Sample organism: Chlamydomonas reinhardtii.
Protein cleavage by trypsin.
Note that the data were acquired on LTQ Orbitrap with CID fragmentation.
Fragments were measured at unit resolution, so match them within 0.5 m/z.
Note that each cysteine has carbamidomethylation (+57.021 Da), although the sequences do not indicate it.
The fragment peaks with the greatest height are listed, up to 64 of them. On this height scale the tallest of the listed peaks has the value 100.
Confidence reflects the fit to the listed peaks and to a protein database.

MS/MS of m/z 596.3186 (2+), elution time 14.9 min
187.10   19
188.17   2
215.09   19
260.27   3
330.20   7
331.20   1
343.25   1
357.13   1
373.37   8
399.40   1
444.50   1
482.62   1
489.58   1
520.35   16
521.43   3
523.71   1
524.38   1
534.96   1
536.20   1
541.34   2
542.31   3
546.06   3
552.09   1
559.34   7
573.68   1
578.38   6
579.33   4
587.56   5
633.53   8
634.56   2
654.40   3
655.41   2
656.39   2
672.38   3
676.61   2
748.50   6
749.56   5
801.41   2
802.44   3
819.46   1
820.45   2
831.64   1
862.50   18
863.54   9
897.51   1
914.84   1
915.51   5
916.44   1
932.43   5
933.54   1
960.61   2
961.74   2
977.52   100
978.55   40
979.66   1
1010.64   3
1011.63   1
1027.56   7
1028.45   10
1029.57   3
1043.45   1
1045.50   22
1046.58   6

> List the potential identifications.
1. VDDNVELLFK	probable
2. VDDNVELFLK	outside chance

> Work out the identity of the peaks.
520.35 -> y(4)+, 748.50 -> y(6)+, 862.50 -> y(7)+, 977.52 -> y(8)+, 215.09 -> b(2)+, 330.20 -> b(3)+, 672.38 -> b(6)+, 1045.50 -> b(9)+, 654.40 -> b(6)-H2O+, 1027.56 -> b(9)-H2O+, 1028.45 -> b(9)-NH3+, 187.10 -> a(2)+, 521.43 -> y(4)+ isotope, 863.54 -> y(7)+ isotope, 978.55 -> y(8)+ isotope, 1029.57 -> b(9)-NH3+ isotope, 1046.58 -> b(9)+ isotope

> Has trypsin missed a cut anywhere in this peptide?
No.